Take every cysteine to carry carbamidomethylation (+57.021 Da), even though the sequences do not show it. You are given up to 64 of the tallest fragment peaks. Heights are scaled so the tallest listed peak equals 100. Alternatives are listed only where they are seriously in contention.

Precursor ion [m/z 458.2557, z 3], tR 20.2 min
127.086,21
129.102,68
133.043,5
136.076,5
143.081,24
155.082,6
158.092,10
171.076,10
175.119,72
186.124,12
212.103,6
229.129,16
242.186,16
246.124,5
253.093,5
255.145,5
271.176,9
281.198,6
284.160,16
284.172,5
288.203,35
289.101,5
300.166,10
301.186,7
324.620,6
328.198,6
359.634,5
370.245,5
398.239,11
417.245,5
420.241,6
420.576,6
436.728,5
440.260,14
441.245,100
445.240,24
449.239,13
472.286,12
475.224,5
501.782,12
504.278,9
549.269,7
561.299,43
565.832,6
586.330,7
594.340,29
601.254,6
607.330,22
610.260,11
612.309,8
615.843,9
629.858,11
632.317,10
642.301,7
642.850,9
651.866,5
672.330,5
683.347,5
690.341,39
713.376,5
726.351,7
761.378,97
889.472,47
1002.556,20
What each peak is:
  175.119 y1 +R
  288.203 y2 +I
  417.245 y3 +E
  504.278 y4 +S
  561.299 y5 +G
  690.341 y6 +E
  761.378 y7 +A
  889.472 y8 +K
  445.240 y8 2+
  1002.556 y9 +L
  501.782 y9 2+
  565.832 y10 2+ +K
  594.340 y11 2+ +G
  629.858 y12 2+ +A
  420.241 y12 3+
  271.176 y2-NH3
  672.330 y6-H2O
  436.728 y8-NH3 2+
  158.092 a2
  186.124 internal GK
  242.186 internal KL
  370.245 internal AGKL
  420.576 y12 3+ M+1
Hits:
  [Carbamyl]-AAGKLKAEGSEIR, confident, 99%
Formula: C57H101N19O20 | Precursor error: -1.3 ppm | Taxon: Homo sapiens | Observed mass: 1371.745 Da

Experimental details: Sample origin: Homo sapiens. Experimental condition: clinical group: histologically normal; time: fetal; material: testis; extract: basic reversed-phase peptide fractionation; method: basic reversed-phase fractionation, LTQ Orbitrap Elite; fraction: 09. Digestion protease: trypsin. Fragmentation type: HCD.